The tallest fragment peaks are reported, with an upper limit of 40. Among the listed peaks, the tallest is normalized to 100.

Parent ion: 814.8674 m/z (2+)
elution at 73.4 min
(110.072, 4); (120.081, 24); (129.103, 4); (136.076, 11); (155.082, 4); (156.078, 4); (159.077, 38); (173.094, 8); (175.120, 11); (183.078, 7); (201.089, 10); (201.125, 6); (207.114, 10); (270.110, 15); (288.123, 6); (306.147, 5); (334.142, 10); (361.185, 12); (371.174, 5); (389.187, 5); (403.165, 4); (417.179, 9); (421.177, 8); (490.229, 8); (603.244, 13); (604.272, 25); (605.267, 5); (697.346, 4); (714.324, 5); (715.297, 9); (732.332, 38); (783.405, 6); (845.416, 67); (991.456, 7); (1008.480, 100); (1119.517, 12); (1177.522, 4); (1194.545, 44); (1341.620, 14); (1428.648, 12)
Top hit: EASFE[Carbamidomethyl]YLQNEGER (0.90)
Modified residues: carbamidomethylation on E5
Formula: C69H101N19O27
Theoretical neutral mass: 1627.7114 Da
Precursor error: +5.4 ppm
Share of listed intensity explained: 87%
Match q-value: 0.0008
Observed mass: 1627.720 Da
Order not shown by the fragments: E1-A2, G11-E12
Explained peaks: {"175.120": "y1", "361.185": "y3", "490.229": "y4", "604.272": "y5", "732.332": "y6", "845.416": "y7", "1008.480": "y8", "1194.545": "y9", "1341.620": "y10", "1428.648": "y11", "201.089": "b2", "288.123": "b3", "714.324": "y6-H2O", "991.456": "y8-NH3", "1177.522": "y9-NH3", "183.078": "b2-H2O", "270.110": "b3-H2O", "417.179": "b4-H2O", "603.244": "b5-H2O", "173.094": "a2", "159.077": "AS internal", "306.147": "ASF internal", "334.142": "FE[Carbamidomethyl] internal", "403.165": "SFE[Carbamidomethyl]-H2O internal", "421.177": "SFE[Carbamidomethyl] internal", "120.081": "Imm-F", "136.076": "Imm-Y"}

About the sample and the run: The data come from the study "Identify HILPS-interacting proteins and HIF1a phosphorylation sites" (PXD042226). Taxon: Homo sapiens. Sample details: material: RNA pull-down eluate; treatment: bait: biotinylated sense HILPS RNA. Cleavage enzyme: trypsin. Run on Q Exactive, fragmented with HCD.